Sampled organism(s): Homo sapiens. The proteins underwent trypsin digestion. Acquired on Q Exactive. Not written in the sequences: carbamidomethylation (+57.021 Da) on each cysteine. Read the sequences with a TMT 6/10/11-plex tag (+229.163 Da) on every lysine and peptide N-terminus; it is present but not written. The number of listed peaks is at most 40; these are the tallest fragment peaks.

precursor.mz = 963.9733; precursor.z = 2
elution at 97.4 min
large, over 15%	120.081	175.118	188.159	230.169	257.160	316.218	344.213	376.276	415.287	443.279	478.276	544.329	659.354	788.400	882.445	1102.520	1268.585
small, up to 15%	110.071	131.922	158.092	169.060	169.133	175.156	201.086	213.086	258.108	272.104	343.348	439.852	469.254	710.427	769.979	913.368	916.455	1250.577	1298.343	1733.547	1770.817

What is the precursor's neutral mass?
1925.932 Da; that is (m/z − 1.00728) times 2.

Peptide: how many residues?
The peptide has 15 residues.

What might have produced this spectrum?
1. NVTDEQEGFAEGFVR: confident

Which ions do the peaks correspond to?
y1 +R = 175.118 | y4 +GFV = 478.276 | y8 = 882.445 | y11 +EQE = 1268.585 | b1 +N = 344.213 | b2 +V = 443.279 | b3 +T = 544.329 | b4 +D = 659.354 | b5 +E = 788.400 | b6 +Q = 916.455 | b8 +EG = 1102.520 | y1-NH3 = 158.092 | y2-NH3 = 257.160 | y11-H2O = 1250.577 | a1 = 316.218 | a2 = 415.287 | int. AE = 201.086 | int. EQ = 258.108 | F immonium = 120.081 | whole tag = 230.169